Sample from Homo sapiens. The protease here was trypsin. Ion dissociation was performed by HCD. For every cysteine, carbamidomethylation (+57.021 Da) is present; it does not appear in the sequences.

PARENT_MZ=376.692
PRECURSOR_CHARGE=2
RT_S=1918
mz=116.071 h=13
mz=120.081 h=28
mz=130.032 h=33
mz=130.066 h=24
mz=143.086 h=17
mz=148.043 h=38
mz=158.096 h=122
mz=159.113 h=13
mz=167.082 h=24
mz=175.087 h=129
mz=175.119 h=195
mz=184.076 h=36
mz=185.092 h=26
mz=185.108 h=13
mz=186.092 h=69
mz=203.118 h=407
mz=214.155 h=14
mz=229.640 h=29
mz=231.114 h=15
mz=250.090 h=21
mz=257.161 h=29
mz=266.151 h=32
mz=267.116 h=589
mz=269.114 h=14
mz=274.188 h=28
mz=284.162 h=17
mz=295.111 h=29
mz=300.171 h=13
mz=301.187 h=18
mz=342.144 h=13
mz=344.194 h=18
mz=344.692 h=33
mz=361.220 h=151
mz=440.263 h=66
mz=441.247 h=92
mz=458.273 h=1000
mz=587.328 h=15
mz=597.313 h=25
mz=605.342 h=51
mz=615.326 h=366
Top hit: M[+15.9949]FPSVR
Match confidence: very high
Modified residues: oxidation on M1
Formula: C33H53N9O9S
Monoisotopic mass: 751.3687 Da
Bonds covered: 5 of 5
Protein's organism: Homo sapiens
Measured neutral mass: 751.369 Da
Labelled peaks: imm(F) at 120.08 | internal PS-H2O at 167.08 | y1 at 175.12 | internal PS at 185.09 | y4++ at 229.64 | b2-CH4SO at 231.11 | y2-NH3 at 257.16 | internal PSV-H2O at 266.15 | a2 at 267.12 | y2 at 274.19 | internal PSV at 284.16 | b2 at 295.11 | y3-NH3 at 344.19 | precursor-CH4SO++ at 344.69 | y3 at 361.22 | y4-H2O at 440.26 | y4-NH3 at 441.25 | y4 at 458.27 | y5-H2O at 587.33 | y5 at 605.34